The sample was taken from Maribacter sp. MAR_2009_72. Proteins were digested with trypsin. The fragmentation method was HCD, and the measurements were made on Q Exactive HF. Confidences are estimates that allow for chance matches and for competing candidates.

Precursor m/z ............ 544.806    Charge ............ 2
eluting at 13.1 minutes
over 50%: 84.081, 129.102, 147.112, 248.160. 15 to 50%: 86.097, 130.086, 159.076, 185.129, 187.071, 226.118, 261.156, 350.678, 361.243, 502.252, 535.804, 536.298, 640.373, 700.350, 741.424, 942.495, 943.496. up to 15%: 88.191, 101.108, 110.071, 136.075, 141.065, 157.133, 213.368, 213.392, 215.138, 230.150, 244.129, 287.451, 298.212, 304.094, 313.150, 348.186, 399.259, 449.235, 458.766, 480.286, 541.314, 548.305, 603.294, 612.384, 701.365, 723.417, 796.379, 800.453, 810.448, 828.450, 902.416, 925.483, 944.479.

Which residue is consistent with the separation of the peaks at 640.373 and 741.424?
Gap 101.051: threonine (T), residue mass 101.048.

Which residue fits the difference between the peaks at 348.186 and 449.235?
Subtraction gives 101.049, which matches the residue mass of threonine (T) (101.048).

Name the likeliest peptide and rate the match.
ERVGVVTSNK (confidence 99%)

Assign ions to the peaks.
129.102: y1-H2O
84.081: imm(K-NH3)
147.112: y1
535.804: prec-H2O++
640.373: b6
261.156: y2
536.298: prec-NH3++
741.424: b7
130.086: y1-NH3
942.495: b9
480.286: y9++
541.314: b5
244.129: y2-NH3
348.186: y3
612.384: a6
449.235: y4
723.417: b7-H2O
810.448: b8-H2O
925.483: b9-NH3
548.305: y5
101.108: imm(K)
828.450: b8

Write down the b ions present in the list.
b5, b6, b7, b8 and b9.

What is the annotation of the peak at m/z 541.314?
It is b5 at m/z 541.314: the first 5 residues (ERVGV), charge 1+.

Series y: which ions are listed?
y1, y2, y3, y4, y5 and y9.